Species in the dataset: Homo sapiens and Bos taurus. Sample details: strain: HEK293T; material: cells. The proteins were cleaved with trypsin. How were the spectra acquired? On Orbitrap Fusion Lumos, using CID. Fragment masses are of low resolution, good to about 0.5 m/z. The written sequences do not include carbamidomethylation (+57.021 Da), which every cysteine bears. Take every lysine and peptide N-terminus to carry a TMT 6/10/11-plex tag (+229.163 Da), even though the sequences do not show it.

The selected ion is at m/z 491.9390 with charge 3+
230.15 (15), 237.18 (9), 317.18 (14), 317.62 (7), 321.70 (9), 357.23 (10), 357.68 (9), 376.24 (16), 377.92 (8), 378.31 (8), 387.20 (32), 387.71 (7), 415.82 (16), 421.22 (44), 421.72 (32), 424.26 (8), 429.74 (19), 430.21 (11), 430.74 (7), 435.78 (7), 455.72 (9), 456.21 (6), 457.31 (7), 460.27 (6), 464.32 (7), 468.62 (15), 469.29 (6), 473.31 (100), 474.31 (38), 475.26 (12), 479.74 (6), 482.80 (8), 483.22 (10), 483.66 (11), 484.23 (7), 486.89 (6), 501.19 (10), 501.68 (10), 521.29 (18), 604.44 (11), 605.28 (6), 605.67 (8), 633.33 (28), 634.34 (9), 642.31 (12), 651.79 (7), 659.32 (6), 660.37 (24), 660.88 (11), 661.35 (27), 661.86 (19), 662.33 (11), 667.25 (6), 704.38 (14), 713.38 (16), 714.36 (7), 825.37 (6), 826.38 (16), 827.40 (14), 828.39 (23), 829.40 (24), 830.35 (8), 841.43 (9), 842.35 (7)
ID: GHAFAQCPK, 99%
Formula: C60[13C]8H106N16[15N]2O16S | Calculated mass: 1472.7964 Da | Mass error: -0.8 ppm | Intensity explained: 37% | Cleavages seen: 6 of 8 | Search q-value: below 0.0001 | Measured neutral mass: 1472.795 Da | Order taken from the database: G1-H2, A3-F4
Peak annotations: 237.18 (y2(2+)), 317.18 (y3(2+)), 321.70 (b4(2+)), 357.23 (b5(2+)), 376.24 (y1), 421.22 (b6(2+)), 424.26 (b2), 473.31 (y2), 474.31 (y2 iso1), 501.68 (b7(2+)), 633.33 (y3), 634.34 (y3 iso1), 642.31 (b4), 713.38 (b5), 714.36 (b5 iso1), 841.43 (b6)